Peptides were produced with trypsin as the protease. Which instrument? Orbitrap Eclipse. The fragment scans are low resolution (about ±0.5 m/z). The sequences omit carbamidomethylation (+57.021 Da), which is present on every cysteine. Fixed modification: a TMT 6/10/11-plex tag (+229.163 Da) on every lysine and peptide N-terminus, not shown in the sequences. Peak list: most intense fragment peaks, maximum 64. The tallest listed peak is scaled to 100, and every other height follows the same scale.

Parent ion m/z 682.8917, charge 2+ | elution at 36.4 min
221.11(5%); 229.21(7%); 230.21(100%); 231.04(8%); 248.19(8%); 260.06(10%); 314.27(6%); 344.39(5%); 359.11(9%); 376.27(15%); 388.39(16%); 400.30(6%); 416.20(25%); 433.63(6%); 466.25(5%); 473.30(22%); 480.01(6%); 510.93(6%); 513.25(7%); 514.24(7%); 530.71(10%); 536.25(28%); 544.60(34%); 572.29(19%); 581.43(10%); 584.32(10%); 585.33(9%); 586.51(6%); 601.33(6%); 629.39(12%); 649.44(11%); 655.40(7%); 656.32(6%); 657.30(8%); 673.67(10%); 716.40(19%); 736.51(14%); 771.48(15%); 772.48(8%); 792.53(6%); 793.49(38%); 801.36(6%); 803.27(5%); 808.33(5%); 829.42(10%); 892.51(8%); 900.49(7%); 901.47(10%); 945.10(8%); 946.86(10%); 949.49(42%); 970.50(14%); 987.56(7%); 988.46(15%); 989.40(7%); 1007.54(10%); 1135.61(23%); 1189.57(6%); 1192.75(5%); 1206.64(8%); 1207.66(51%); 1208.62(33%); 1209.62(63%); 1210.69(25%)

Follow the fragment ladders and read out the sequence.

For the precursor at m/z 682.8917 in charge state 2+, the neutral mass is 1363.769 Da.

Reading the y ions from the C-terminus, with water plus a proton (19.018) as the start:
y1 376.27: +357.25 = K(+229.16)
y2 536.25: +159.98 = C(+57.02)
y3 649.44: +113.19 = L/I
y4 736.51: +87.07 = S
y5 793.49: +56.98 = G
y6 892.51: +99.02 = V
y7 949.49: +56.98 = G
Going from the last y ion to the whole peptide (MH+): 415.29 = W with the terminal +229.16

b-ion series, N-terminus onward, starting at 1.007 (a proton):
b1 416.20: +415.19 = W with the terminal +229.16
b2 473.30: +57.10 = G
b3 572.29: +98.99 = V
b4 629.39: +57.10 = G
b5 716.40: +87.01 = S
b6 829.42: +113.02 = L/I
Remainder from the last b ion to MH+ minus water: 517.35 = a gap that fits C(+57.02) + K(+229.16) (order open)

Assigned peptide WGVGSICK, theoretical mass 1363.769 Da. Note that the steps do not separate L from I.

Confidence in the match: confident
Marked peaks: y1 +K = 376.27; y2 +C = 536.25; y3 +I = 649.44; y4 +S = 736.51; y5 +G = 793.49; y6 +V = 892.51; y7 +G = 949.49; b1 +W = 416.20; b2 +G = 473.30; b3 +V = 572.29; b4 +G = 629.39; b5 +S = 716.40; b6 +I = 829.42; y7-H2O++ = 466.25; a4 = 601.33; a1 or y5-H2O++ = 388.39